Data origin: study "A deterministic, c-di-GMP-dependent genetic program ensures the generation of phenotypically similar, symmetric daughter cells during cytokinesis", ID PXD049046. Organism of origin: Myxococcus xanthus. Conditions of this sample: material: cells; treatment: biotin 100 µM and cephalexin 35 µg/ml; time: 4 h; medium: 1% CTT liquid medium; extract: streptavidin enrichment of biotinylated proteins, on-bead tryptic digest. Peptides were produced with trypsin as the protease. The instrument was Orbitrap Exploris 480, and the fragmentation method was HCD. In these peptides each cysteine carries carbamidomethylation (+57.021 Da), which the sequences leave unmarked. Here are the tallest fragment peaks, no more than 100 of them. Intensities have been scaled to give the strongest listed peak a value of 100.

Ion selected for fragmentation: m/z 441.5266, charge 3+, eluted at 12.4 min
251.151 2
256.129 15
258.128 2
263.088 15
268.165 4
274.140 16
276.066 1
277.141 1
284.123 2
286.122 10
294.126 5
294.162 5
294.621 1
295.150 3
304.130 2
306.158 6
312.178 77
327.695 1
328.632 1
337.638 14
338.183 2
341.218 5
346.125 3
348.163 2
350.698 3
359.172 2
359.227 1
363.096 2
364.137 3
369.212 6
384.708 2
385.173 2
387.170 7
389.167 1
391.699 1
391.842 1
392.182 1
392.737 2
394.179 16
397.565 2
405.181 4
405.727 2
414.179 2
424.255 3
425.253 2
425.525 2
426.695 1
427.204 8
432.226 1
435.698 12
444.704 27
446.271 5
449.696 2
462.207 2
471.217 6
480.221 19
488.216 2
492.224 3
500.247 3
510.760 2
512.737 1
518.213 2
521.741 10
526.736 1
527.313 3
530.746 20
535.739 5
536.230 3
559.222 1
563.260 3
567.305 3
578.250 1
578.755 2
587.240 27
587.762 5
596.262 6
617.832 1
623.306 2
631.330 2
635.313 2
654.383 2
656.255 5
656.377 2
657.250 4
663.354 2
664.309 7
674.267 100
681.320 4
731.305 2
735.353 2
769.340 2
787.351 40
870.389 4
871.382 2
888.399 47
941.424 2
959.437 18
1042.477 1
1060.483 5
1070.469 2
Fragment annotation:
256.129: internal-TAT-18
263.088: b2
274.140: internal-TAT
276.066: internal-CD
286.122: internal-MTA-18
295.150: y2-17
304.130: internal-MTA
312.178: y2
328.632: y5-18(2+)
337.638: y5(2+)
346.125: b3-18
363.096: internal-SCD
364.137: b3
385.173: y6-18(2+)
394.179: y6(2+)
405.181: internal-MTAT
427.204: y3
435.698: y7-18(2+)
444.704: y7(2+)
471.217: y8-18(2+)
480.221: y8(2+)
518.213: b5-18
521.741: y9-18(2+)
530.746: y9(2+)
587.240: y4
596.262: y10(2+)
656.255: y5-18
674.267: y5
769.340: y6-18
787.351: y6
870.389: y7-18
888.399: y7
941.424: y8-18
959.437: y8
1042.477: y9-18
1060.483: y9
Interpretation: MMTATLSCDHR (prob. 0.99)
Formula: C51H87N17O18S3; Explained intensity: 77%; Cleavages seen: 9 of 10; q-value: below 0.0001; Measured neutral mass: 1321.558 Da; Residues the ladder does not order: H10-R11